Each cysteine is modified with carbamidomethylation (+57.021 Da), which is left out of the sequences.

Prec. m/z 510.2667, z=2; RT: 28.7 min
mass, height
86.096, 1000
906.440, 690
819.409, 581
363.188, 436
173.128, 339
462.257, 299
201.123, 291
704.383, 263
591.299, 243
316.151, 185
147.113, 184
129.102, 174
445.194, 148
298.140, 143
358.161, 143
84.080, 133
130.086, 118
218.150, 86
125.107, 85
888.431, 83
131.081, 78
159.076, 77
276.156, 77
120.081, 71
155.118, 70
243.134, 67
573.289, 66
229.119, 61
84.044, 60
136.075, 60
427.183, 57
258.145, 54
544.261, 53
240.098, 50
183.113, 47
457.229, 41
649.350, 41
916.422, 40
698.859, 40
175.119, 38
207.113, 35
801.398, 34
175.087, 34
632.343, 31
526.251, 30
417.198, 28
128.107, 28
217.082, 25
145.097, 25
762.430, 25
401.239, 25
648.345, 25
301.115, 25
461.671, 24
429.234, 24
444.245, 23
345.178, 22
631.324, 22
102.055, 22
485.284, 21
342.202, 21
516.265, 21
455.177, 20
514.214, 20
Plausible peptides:
#1 LSDLEVSEK (0.99)
Share of listed intensity explained: 83%
Cleavages seen: 8 of 8
From protein: Uncharacterized protein (KIW84_040967, A0A9D4XBI3)
Position in protein: 150-158
Measured neutral mass: 1018.519 Da
Fragment assignments:
  84.04 Imm-E-H2O
  84.08 Imm-K-NH3
  86.10 Imm-L/I
  102.06 Imm-E
  129.10 y(1)-H2O+
  130.09 y(1)-NH3+
  147.11 y(1)+
  173.13 a(2)+
  183.11 b(2)-H2O+
  201.12 b(2)+
  217.08 internal SE
  229.12 internal DL
  243.13 internal LE
  258.15 y(2)-H2O+
  276.16 y(2)+
  298.14 b(3)-H2O+
  316.15 b(3)+
  342.20 internal LEV
  345.18 y(3)-H2O+
  358.16 internal DLE
  363.19 y(3)+
  401.24 a(4)+
  429.23 b(4)+
  444.25 y(4)-H2O+
  445.19 internal SDLE
  457.23 internal DLEV
  462.26 y(4)+
  573.29 y(5)-H2O+
  591.30 y(5)+
  704.38 y(6)+
  801.40 y(7)-H2O+
  819.41 y(7)+
  888.43 y(8)-H2O+
  906.44 y(8)+

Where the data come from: Material from Lathyrus oleraceus was analysed. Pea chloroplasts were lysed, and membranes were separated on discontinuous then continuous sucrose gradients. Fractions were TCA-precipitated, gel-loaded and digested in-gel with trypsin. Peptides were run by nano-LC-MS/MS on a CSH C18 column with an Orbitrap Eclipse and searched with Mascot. Conditions of this sample: material: chloroplast membrane fraction; extract: sucrose gradient membrane fraction, in-gel tryptic digest. Peptides were produced with trypsin as the protease. The peptides were measured on Orbitrap Eclipse.